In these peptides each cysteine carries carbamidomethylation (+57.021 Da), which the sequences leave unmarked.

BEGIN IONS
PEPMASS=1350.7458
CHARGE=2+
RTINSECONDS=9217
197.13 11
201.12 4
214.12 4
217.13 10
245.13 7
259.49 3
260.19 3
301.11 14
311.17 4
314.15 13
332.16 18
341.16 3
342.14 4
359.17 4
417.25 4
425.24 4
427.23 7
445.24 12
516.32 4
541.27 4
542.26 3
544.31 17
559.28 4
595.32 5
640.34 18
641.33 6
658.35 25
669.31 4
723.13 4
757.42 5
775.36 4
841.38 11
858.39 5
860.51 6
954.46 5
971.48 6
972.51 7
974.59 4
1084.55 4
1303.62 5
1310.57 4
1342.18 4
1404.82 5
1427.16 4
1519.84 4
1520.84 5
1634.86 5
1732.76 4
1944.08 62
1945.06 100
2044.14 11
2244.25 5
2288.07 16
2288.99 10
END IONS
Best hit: VNPFSLVPVLNDDGFILTESVAILK
Est. probability: 90%
Other candidates: none
Formula: C126H202N28O37; Bond coverage: 7 of 24; Protein: GST (MEDL_9263, A0A8S3QBD4); Measured neutral mass: 2699.477 Da; Order taken from the database: V1-N2, F4-L6, P8-L10, N11-L17, T18-I23, L24-K25
Assignments: 260.19 is y2, 860.51 is y8, 1634.86 is y15, 1944.08 is y18, 214.12 is b2, 311.17 is b3, 658.35 is b6, 757.42 is b7, 640.34 is b6-18, 641.33 is b6-17, 314.15 is int(PFS-18), 332.16 is int(PFS), 359.17 is int(NPF), 445.24 is int(PFSL), 544.31 is int(PFSLV)

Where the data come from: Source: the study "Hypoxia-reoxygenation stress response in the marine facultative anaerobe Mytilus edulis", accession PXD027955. Sample: Mytilus edulis. Enzyme: trypsin. The spectra were recorded on Q Exactive.